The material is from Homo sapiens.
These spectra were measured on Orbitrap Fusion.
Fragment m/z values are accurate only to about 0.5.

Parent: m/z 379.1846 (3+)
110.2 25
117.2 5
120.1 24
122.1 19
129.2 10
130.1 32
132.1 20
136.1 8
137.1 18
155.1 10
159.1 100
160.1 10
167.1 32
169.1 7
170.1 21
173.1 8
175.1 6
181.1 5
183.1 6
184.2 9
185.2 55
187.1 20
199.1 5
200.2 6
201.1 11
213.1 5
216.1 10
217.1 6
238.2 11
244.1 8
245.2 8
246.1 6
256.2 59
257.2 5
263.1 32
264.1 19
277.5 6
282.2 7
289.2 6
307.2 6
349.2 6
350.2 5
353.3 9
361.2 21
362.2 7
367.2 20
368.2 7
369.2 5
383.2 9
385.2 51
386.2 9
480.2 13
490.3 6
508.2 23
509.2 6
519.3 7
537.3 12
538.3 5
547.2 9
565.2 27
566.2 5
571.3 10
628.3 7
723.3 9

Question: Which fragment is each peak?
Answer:
y1+: 185.2
y2+: 256.2
y3+: 385.2
y4+: 571.3
y5+: 628.3
b4+: 508.2
b5+: 565.2
y1-H2O+: 167.1
y2-H2O+: 238.2
b3-H2O+: 361.2
b5-H2O+: 547.2
y3-H2O+ or b6-H2O++: 367.2
imm. W: 159.1
y3+ isotope: 386.2
b4+ isotope: 509.2
b5+ isotope: 566.2

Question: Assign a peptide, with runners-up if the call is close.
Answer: R(+10.01)PDEGWEAR(+10.01)
Estimated probability: 0.99